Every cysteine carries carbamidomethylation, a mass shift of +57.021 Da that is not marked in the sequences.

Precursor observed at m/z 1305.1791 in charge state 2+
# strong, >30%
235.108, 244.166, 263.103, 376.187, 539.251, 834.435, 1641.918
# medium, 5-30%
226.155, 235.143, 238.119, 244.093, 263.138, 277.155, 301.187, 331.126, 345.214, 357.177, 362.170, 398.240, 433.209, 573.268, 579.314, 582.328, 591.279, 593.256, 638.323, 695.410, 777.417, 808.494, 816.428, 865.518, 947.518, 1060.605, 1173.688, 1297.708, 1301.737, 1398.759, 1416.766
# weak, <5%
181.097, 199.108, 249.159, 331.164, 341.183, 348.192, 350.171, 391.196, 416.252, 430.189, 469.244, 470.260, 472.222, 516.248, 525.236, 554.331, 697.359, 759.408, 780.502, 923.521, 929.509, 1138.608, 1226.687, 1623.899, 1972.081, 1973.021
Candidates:
1) DFIYVSQDPKDQLLLGPTYATPK (confidence 99%)
Molecular formula: C121H185N27O37; Precursor error: +0.5 ppm; Intensity explained: 85%; Bond coverage: 16 of 22; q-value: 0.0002; Measured neutral mass: 2608.344 Da; Order taken from the database: D1-F2, S6-D8, P9-K10, P17-T18, P22-K23
Assignments:
181.097 internal PT-H2O
199.108 internal PT
226.155 y2-H2O
235.108 a2
235.143 internal YV-CO
244.093 internal QD
244.166 y2
249.159 internal IY-CO
263.103 b2
263.138 internal YV
277.155 internal IY
331.126 internal SQD
341.183 internal DPK
345.214 y3
348.192 a3
350.171 internal YVS
357.177 internal DQL
362.170 internal PTY
376.187 b3
398.240 y4-H2O
416.252 y4
433.209 internal PTYA
469.244 internal QDPK
470.260 internal DQLL
539.251 b4
579.314 y5
582.328 internal PKDQL
638.323 b5
695.410 internal PKDQLL
759.408 y7-H2O
777.417 y7
816.428 y8-H2O
834.435 y8
929.509 y9-H2O
947.518 y9
1060.605 y10
1173.688 y11
1301.737 y12
1398.759 y13-H2O
1416.766 y13
1623.899 y15-H2O
1641.918 y15

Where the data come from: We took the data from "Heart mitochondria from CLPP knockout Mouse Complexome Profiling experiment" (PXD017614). Material from Mus musculus was analysed. The sample: material: heart mitochondria; extract: digitonin, BN-PAGE gel slices. Digestion enzyme: trypsin. The mass spectrometer was Q Exactive. Fragment peaks have been charge-reduced to 1+ wherever their charge could be determined.